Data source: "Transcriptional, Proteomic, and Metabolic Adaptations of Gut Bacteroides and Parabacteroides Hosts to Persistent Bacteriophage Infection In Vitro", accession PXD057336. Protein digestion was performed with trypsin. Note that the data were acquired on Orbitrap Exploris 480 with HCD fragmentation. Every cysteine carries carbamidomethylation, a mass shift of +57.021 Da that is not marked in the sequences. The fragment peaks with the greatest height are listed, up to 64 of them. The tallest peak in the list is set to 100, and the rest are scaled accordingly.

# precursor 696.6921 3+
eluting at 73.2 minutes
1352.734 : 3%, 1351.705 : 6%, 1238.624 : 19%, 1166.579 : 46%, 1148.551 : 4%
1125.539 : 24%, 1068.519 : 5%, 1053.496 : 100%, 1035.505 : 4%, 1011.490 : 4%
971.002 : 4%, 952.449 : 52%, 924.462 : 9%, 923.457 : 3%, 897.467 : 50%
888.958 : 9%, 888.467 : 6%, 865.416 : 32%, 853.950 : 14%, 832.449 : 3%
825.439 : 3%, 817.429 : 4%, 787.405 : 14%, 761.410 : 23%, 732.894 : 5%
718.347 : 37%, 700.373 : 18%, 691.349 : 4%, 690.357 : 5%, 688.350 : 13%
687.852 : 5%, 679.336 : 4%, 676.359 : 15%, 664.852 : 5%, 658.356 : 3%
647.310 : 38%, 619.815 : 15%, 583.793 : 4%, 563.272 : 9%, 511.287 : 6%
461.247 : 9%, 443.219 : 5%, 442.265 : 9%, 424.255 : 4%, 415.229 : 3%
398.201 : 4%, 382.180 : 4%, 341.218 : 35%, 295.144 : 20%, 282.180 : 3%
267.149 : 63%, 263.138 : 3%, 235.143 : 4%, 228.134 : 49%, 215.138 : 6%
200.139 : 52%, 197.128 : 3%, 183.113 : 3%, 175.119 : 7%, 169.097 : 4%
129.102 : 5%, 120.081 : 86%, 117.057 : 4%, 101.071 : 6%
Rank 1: FFSGQGLILGGSHSPNLNSR (99%)
Mods: none
Mass error: -0.2 ppm
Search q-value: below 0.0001
Precursor neutral mass: 2087.054 Da
Labelled peaks: Q immonium 101.07, F immonium 120.08, y1 175.12, a2 267.15, b2 295.14, b3 382.18, y11^2 563.27, y12^2 619.82, y13^2 676.36, y6 700.37, y14^2 732.89, y15^2 761.41, y7 787.41, y16^2 825.44, y17^2 853.95, y18-H2O^2 888.47, y18-NH3^2 888.96, y18^2 897.47, y8 924.46, y19^2 971.00, y9 1011.49, y10 1068.52, y11 1125.54, y12 1238.62, y13 1351.71
Probable co-eluting peptide: NLLTSFAGESQAR (2+), giving b2 228.13, b3 341.22, b4 442.27, y4 461.25, y6 647.31, y7 718.35, y8 865.42, y9 952.45, y10 1053.50, b11 1148.55, y11 1166.58